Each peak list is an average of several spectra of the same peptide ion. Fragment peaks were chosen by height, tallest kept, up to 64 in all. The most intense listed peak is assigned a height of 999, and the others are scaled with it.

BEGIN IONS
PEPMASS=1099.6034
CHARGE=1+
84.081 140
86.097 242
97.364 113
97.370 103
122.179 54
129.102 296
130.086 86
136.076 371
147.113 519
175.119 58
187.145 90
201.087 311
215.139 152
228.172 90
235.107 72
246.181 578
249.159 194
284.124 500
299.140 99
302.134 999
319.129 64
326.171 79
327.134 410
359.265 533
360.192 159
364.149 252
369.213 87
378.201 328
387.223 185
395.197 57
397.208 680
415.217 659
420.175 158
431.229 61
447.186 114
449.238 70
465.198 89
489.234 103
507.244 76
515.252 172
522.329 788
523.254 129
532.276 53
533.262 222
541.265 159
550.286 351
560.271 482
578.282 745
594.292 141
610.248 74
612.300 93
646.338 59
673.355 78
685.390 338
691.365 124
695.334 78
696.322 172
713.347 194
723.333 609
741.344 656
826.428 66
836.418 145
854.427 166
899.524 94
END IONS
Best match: AETLYYIVK
Conf.: 99%
Mods: none
Elemental formula: C53H82N10O15
Explained intensity: 76%
Cleavages seen: 7 of 8
Explained peaks: {"84.081": "immonium K-17", "86.097": "immonium L/I", "129.102": "y1-18", "136.076": "immonium Y", "147.113": "y1", "187.145": "internal TL-28", "201.087": "b2", "215.139": "internal TL", "228.172": "y2-18", "246.181": "y2", "299.140": "internal YY-28", "302.134": "b3", "327.134": "internal YY", "359.265": "y3", "360.192": "internal TLY-18", "378.201": "internal TLY", "387.223": "a4", "397.208": "b4-18", "415.217": "b4", "507.244": "internal ETLY", "522.329": "y4", "541.265": "internal TLYY", "550.286": "a5", "560.271": "b5-18", "578.282": "b5", "685.390": "y5", "713.347": "a6", "723.333": "b6-18", "741.344": "b6", "826.428": "a7", "836.418": "b7-18", "854.427": "b7", "899.524": "y7"}

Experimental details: Sample species: Escherichia coli. The fragments were produced by HCD.